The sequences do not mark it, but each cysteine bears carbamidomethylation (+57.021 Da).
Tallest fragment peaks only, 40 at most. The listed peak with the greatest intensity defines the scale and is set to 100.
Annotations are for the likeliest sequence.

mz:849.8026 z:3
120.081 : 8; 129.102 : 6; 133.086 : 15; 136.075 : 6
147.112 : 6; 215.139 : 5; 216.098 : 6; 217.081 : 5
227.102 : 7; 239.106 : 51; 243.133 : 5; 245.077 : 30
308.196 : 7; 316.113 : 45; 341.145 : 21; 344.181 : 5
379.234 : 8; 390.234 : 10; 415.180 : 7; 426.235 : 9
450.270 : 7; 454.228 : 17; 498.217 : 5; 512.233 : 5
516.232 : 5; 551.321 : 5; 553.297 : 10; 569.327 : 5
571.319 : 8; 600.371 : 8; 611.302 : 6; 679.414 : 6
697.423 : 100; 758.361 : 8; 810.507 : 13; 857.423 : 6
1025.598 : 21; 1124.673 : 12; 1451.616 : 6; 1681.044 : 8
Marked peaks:
129.102  y1-H2O
147.112  y1
215.139  TL internal
216.098  SQ internal
217.081  a2
227.102  PE internal
243.133  LE internal
245.077  b2
308.196  LPP internal
316.113  b3
341.145  PEN internal
344.181  TLE internal
379.234  PPIA internal
390.234  y4
415.180  b4
426.235  SQLP internal
450.270  PPIAA internal
454.228  LPEN internal
498.217  b5-H2O
516.232  b5
551.321  PPIAAT internal
553.297  PENIV internal
600.371  y6
611.302  b6-H2O
679.414  y7-H2O
697.423  y7
758.361  b7
810.507  y8
857.423  b8
1025.598  y10
1124.673  y11
Rank 1: DEAVTLEVLPENIVSQLPPIAATK
Probability: 99%
Close rivals: none close
Molecular formula: C114H191N27O38
Monoisotopic mass: 2546.3843 Da
Precursor error: +0.6 ppm
Intensity explained: 79%
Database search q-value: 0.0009
From protein: U3 small nucleolar RNA-associated protein 4 homolog (LOC118281741, A0A9R0F7H1)
Species: Spodoptera frugiperda
Observed mass: 2546.386 Da
Order not fixed by the main ion series: D1-E2, L6-E7, L9-I13, S15-Q16, P19-I20, A21-T23

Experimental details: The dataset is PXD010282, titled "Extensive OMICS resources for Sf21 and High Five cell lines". Organisms in this study: Spodoptera frugiperda and Trichoplusia ni. Sample conditions: strain: Sf21; material: cells; extract: tryptic peptides, high pH reversed-phase prefractionated; method: MaxQuant Andromeda peak list, HCD FTMS. The proteins were cleaved with trypsin. The peak lists were processed by MaxQuant, which moves fragments of known charge to their 1+ m/z.